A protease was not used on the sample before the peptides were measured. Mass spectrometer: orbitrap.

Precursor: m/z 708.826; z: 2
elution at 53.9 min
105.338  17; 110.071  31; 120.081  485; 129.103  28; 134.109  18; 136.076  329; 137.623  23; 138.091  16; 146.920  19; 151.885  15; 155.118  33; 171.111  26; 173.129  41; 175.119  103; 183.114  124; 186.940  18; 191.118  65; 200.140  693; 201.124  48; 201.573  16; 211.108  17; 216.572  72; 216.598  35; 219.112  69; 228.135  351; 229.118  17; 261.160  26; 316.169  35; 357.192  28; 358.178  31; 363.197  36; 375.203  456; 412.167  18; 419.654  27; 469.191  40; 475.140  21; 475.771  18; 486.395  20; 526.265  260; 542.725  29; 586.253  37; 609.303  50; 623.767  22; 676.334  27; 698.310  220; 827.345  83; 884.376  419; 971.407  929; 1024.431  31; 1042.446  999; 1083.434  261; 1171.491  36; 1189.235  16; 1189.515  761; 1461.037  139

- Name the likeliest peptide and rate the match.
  {"NLFASGEGDYSTR": "99%"}

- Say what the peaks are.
  imm(F) (120.081), imm(Y) (136.076), y1 (175.119), int FA-CO (191.118), a2 (200.140), b2-NH3 (211.108), int FA (219.112), b2 (228.135), int LF (261.160), b3-H2O (357.192), b3-NH3 (358.178), y3 (363.197), b3 (375.203), y4 (526.265), y11-H2O²⁺ (586.253), y6 (698.310), y8 (884.376), y9 (971.407), y10-H2O (1024.431), y10 (1042.446), y11 (1189.515)

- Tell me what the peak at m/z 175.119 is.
  m/z 175.119 is identified as y1, representing the last residue (R), charge 1+.

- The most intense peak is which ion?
  The peak at m/z 1042.446 belongs to y10, i.e. the last 10 residues (ASGEGDYSTR), charge 1+.